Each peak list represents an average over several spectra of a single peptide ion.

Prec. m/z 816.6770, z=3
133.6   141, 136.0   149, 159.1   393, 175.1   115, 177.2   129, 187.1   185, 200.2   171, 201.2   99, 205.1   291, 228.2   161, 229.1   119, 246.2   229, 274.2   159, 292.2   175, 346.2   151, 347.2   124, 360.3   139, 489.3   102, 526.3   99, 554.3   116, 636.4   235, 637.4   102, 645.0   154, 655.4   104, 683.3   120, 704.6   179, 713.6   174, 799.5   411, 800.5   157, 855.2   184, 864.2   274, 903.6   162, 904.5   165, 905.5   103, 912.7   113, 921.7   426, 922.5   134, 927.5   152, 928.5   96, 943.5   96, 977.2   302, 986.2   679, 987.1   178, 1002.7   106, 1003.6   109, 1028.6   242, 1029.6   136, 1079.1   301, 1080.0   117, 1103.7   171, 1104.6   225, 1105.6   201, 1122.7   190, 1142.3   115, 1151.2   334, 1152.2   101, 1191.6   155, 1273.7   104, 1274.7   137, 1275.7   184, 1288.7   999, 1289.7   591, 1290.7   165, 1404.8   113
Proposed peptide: FGSWEDEGDHPYTQYFENAR
Conf.: confident, 99%
Other possibilities: none
Modified residues: none; Formula: C110H142N28O37; Explained intensity: 62%; Backbone bonds with an ion: 16 of 19; Order not fixed by the main ion series: E7-D9, Q14-Y15
Peak annotations: {"imm. Y": 136.0, "imm. W": 159.1, "y_1": 175.1, "a_2": 177.2, "b_2-H2O": 187.1, "b_2": 205.1, "y_2-H2O": 228.2, "y_2": 246.2, "b_3-H2O": 274.2, "b_3": 292.2, "y_3": 360.3, "y_4": 489.3, "y_5": 636.4, "y_5 13C": 637.4, "y_10(2+)": 645.0, "y_11(2+)": 713.6, "y_13(2+) or y_6": 799.5, "y_14(2+)": 864.2, "y_15(2+)": 921.7, "y_7": 927.5, "y_7 13C": 928.5, "y_16(2+)": 986.2, "y_8": 1028.6, "y_8 13C": 1029.6, "y_17(2+)": 1079.1, "y_18(2+)": 1122.7, "y_19(2+)": 1151.2, "y_9": 1191.6, "y_10": 1288.7, "y_10 13C": 1289.7}

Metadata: Species sampled: Zea mays. Ions fragmented via HCD. Expect fragment mass errors of up to 0.5 m/z.